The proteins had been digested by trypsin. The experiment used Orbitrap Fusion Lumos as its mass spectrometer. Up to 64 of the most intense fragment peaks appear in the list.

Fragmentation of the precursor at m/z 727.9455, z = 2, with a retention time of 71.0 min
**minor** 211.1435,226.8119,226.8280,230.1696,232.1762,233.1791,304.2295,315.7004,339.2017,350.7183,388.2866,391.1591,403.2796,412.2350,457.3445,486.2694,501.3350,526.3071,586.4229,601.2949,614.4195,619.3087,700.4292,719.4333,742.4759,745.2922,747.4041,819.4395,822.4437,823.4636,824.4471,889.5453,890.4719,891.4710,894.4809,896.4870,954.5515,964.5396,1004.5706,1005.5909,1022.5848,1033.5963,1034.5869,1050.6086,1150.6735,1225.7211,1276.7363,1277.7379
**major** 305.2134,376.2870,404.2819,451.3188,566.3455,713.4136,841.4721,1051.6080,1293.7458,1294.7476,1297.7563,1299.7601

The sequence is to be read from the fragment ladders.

From precursor m/z 727.9455 and charge 2+, the neutral mass comes to 1453.876 Da.

Stepping through the y ions from the C-terminus, beginning from water plus a proton (19.018):
y1 451.3188: +432.3010 = K(+304.21)
y2 566.3455: +115.0267 = D
y3 713.4136: +147.0681 = F
y4 841.4721: +128.0585 = Q
y5 954.5515: +113.0794 = L/I
y6 1051.6080: +97.0565 = P
Step from the final y ion to the whole peptide (MH+): 403.28 = V with the terminal +304.21

b series read N-terminus first; origin at a proton (1.007):
b1 404.2819: +403.2746 = V with the terminal +304.21
b2 501.3350: +97.0531 = P
b3 614.4195: +113.0845 = L/I
b4 742.4759: +128.0564 = Q
b5 889.5453: +147.0694 = F
b6 1004.5706: +115.0253 = D
Gap from the last b ion to MH+ - H2O: 432.30 = K(+304.21)

We match the spectrum to (tmtpro)-VPLQFDK(tmtpro), calculated mass 1453.879 Da. Telling L from I takes more than these masses.

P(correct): 0.99
Assigned peaks:
  451.3188 y(1) +K(tmtpro)
  566.3455 y(2) +D
  713.4136 y(3) +F
  841.4721 y(4) +Q
  954.5515 y(5) +L
  1051.6080 y(6) +P
  526.3071 y(6)++
  404.2819 b(1) +(tmtpro)-V
  501.3350 b(2) +P
  614.4195 b(3) +L
  742.4759 b(4) +Q
  889.5453 b(5) +F
  1004.5706 b(6) +D
  823.4636 y(4)-H2O
  824.4471 y(4)-NH3
  412.2350 y(4)-H2O++
  1033.5963 y(6)-H2O
  1034.5869 y(6)-NH3
  376.2870 a(1)
  586.4229 a(3)
  719.4333 parent-NH3++
  211.1435 internal-PL
  339.2017 internal-PLQ
  391.1591 internal-QFD
  486.2694 internal-PLQF
  601.2949 internal-PLQFD
  305.2134 intact tag